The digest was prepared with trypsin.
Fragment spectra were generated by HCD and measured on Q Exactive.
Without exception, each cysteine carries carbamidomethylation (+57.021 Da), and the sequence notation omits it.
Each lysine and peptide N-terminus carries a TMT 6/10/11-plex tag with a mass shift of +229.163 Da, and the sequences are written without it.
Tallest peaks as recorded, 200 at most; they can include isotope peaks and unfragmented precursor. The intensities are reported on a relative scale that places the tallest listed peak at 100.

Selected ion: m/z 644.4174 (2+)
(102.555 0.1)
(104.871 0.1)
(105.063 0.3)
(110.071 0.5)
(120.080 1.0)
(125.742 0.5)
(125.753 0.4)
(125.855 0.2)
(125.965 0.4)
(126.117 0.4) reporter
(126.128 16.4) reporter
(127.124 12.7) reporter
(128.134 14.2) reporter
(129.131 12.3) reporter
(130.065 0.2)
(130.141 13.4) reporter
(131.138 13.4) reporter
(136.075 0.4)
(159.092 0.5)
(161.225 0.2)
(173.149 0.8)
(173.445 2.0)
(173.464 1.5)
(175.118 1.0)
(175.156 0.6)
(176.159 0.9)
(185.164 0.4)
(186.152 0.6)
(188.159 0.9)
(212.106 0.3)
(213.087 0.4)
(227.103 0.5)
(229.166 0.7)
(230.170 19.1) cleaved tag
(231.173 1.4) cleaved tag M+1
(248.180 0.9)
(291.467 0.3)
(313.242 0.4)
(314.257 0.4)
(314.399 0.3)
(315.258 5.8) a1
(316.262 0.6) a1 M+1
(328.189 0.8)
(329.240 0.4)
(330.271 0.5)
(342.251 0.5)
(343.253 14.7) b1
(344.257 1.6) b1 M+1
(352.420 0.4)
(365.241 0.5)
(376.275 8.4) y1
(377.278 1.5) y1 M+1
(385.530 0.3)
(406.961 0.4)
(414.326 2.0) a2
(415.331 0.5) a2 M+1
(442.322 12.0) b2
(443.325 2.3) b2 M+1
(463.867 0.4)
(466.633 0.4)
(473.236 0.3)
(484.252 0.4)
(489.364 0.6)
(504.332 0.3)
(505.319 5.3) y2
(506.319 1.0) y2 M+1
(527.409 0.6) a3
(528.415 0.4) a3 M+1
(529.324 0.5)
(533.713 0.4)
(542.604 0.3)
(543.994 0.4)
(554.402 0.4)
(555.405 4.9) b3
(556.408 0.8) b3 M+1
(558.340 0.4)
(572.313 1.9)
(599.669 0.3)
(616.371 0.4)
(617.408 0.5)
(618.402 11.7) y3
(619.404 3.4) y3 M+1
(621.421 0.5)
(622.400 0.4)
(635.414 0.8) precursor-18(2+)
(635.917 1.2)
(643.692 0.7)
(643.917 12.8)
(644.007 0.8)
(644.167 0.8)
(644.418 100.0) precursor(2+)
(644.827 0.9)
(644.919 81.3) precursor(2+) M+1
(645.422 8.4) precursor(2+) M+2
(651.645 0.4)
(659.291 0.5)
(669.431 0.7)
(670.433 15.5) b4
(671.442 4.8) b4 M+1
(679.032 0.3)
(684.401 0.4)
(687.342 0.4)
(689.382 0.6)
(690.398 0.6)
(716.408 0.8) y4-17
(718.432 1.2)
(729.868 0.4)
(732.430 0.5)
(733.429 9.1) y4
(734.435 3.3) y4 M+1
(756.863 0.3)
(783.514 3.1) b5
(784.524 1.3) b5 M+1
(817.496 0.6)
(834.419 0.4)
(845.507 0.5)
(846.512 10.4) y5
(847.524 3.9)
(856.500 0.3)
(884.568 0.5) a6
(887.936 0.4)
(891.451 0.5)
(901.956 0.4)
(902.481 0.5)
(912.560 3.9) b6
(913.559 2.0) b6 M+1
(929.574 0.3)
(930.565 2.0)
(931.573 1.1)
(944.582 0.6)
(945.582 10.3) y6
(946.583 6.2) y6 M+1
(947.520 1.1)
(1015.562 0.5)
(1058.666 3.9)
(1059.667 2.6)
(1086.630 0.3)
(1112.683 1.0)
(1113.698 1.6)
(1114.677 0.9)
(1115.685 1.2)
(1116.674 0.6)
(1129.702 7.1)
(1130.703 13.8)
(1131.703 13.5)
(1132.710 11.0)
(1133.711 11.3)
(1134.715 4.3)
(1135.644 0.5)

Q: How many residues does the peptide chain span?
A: 7 residues.

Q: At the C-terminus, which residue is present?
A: K (lysine).

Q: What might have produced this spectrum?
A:
1. LVIDIEK (confidence 98%)
Apparently also in the isolation window: ILFDVPNSR (2+), giving y1 (175.118), y5 (572.313), y6 (687.342), b4 (718.432), b5 (817.496)